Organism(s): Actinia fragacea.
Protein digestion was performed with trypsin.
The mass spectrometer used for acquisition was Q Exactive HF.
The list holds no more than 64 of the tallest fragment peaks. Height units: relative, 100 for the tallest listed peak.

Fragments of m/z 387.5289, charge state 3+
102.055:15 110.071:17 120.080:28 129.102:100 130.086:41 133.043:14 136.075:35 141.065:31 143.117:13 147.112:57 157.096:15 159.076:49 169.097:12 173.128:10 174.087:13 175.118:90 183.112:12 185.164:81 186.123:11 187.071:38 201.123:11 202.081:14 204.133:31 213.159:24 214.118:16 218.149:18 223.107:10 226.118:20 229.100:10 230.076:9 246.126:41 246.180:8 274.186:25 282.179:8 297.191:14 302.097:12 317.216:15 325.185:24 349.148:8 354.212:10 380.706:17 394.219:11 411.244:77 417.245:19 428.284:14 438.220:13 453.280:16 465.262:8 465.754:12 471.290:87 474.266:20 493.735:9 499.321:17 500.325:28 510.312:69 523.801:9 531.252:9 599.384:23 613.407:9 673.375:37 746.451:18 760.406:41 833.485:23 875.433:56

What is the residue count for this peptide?
It contains 10 residues.

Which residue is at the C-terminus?
Residue: arginine (R).

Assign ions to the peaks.
a2: 129.102
y1: 175.118
y3: 411.244
y4: 510.312
y7: 875.433
y6: 760.406
y5: 673.375
immonium Y: 136.075
y2: 274.186
immonium H: 110.071
y6^2+: 380.706
immonium E: 102.055
b2: 157.096
y7^2+: 438.220
internal GED: 302.097
y3-NH3: 394.219
b9^2+: 493.735
y9^2+: 531.252

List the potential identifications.
VGEDSYVHVR
Probability correct: 0.99

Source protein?
Cystatin-B-like (LOC116289937, A0A6P8HAV4, Actinia tenebrosa), residues 59 to 68.

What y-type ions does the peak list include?
y1, y2, y3, y4, y5, y6, y7 and y9.